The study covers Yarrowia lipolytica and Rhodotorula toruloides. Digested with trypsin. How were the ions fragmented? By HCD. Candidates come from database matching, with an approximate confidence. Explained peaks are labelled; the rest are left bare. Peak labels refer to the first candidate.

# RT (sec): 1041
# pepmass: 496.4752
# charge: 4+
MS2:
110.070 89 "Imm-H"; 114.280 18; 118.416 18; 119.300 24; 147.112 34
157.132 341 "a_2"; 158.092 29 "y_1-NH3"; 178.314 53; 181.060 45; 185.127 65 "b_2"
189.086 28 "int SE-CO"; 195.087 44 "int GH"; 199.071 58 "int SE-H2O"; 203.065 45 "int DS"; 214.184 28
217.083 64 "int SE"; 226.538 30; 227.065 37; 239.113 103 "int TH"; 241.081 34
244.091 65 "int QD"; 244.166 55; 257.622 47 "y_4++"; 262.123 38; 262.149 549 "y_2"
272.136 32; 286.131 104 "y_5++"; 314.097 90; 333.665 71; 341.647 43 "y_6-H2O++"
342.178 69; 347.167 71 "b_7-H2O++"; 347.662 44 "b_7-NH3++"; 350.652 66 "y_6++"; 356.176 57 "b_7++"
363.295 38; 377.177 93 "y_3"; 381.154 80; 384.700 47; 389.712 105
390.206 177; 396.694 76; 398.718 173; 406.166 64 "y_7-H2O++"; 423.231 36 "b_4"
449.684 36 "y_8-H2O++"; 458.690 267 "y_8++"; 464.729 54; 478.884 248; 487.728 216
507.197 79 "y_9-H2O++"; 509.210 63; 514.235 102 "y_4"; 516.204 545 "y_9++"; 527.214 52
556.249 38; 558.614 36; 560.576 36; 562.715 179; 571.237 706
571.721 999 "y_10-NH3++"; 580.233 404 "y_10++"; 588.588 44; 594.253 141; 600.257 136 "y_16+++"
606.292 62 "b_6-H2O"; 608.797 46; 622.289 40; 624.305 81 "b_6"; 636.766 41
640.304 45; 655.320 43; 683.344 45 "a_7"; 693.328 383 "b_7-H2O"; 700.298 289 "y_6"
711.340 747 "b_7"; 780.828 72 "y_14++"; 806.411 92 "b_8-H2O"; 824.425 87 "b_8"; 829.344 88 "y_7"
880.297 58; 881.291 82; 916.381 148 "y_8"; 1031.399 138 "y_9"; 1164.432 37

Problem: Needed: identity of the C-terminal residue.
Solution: R (arginine).

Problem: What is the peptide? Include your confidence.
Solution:
1. AITHSNSLQDSEEGHDSR	0.99

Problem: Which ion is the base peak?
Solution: The ion observed at m/z 571.721 is y_10-NH3++. It represents the last 10 residues (QDSEEGHDSR), charge 2+ after loss of ammonia.

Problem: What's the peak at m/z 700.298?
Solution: m/z: 700.298 | Ion: y_6 | Description: the last 6 residues (EGHDSR), charge 1+

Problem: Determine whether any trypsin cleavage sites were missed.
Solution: Missed sites: 0.

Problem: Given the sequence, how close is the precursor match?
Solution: The expected m/z is 496.4754, making the error -0.4 ppm.